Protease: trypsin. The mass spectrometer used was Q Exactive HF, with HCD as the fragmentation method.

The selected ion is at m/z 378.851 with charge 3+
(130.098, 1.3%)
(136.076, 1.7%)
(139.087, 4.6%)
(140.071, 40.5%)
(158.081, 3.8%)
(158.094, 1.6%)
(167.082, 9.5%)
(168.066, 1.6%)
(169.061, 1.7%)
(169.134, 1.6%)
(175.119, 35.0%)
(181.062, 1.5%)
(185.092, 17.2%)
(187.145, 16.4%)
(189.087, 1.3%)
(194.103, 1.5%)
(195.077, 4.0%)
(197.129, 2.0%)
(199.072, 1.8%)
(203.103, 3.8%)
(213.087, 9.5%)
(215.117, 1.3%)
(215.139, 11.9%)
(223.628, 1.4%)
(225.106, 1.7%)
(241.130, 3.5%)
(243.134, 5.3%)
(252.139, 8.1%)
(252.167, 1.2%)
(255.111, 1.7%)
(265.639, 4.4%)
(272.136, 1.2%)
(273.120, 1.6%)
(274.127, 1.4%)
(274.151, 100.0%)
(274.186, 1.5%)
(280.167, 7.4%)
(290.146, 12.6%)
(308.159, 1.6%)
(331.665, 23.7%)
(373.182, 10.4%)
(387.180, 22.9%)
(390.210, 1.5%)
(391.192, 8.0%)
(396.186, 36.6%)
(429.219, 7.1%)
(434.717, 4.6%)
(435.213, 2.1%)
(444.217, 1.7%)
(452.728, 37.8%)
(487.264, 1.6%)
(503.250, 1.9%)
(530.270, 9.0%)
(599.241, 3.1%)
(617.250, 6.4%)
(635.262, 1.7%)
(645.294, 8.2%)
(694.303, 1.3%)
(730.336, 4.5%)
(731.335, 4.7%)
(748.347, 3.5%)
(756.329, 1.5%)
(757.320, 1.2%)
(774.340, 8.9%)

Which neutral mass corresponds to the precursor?
Neutral mass = 3 × (m/z − 1.00728) = 1133.531 Da.

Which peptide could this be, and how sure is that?
ETLEDTRDR
Match probability: 99%

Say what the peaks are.
175.119: y1
290.146: y2
223.628: y3²⁺
274.151: y4²⁺
331.665: y5²⁺
396.186: y6²⁺
452.728: y7²⁺
503.250: y8²⁺
158.094: y1-NH3
272.136: y2-H2O
273.120: y2-NH3
429.219: y3-NH3
215.117: y3-NH3²⁺
530.270: y4-NH3
265.639: y4-NH3²⁺
645.294: y5-NH3
774.340: y6-NH3
387.180: y6-H2O²⁺
444.217: y7-NH3²⁺
213.087: b2-H2O
203.103: a2
187.145: int. TL-CO
197.129: int. TL-H2O
215.139: int. TL
243.134: int. LE
373.182: int. DTR

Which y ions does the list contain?
y1, y2, y3, y4, y5, y6, y7 and y8.

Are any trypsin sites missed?
No cut occurred after R7, so the count is 1.

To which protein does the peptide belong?
Apolipoprotein B-100 (APOB, P04114), residues 2514 to 2522.